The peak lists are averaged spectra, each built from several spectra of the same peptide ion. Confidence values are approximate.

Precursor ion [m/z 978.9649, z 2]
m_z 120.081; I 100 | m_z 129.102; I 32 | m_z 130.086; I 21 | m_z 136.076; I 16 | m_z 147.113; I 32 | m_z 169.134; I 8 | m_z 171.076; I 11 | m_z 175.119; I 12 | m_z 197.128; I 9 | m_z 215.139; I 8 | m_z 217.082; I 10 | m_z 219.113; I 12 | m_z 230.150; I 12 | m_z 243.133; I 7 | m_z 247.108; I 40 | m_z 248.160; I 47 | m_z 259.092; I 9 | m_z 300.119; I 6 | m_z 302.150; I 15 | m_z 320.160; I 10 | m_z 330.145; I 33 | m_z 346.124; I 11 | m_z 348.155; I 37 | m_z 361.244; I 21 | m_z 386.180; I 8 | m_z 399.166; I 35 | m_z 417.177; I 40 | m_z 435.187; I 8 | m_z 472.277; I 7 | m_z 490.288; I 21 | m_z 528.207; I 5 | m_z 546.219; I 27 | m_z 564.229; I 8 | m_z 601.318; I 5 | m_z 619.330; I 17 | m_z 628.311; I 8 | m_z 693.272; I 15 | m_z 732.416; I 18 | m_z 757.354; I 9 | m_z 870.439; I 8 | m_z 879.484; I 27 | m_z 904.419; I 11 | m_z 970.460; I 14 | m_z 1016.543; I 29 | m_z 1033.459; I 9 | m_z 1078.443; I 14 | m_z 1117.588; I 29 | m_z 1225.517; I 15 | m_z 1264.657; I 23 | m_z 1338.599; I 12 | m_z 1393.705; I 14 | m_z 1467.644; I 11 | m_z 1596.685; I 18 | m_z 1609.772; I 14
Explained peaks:
mz,ion
147.113,y1
248.160,y2
361.244,y3
490.288,y4
619.330,y5
732.416,y6
879.484,y7
1016.543,y8
1117.588,y9
1264.657,y10
1393.705,y11
1609.772,y13
247.108,b2
348.155,b3
435.187,b4
564.229,b5
693.272,b6
1078.443,b9
1225.517,b10
1338.599,b11
1467.644,b12
1596.685,b13
129.102,y1-H2O
130.086,y1-NH3
230.150,y2-H2O
472.277,y4-H2O
601.318,y5-H2O
330.145,b3-H2O
417.177,b4-H2O
546.219,b5-H2O
219.113,a2
320.160,a3
970.460,p-NH3^2
197.128,int LT-H2O
215.139,int LT
217.082,int SE
243.133,int LE
259.092,int EE
346.124,int SEE
386.180,int FTH
120.081,imm F
Plausible peptides:
#1 (fo)-AFTSEEFTHFLEELTK (probable, 95%)
PTMs: formylation on the N-terminus | Molecular formula: C90H129N19O30 | Calculated mass: 1955.9153 Da | Bonds covered: 14 of 15 | Protein: Enolase (eno, P0A6P9) | Position in protein: 267-282 | Species: Escherichia coli

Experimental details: Species: Escherichia coli. Peptide fragmentation: HCD.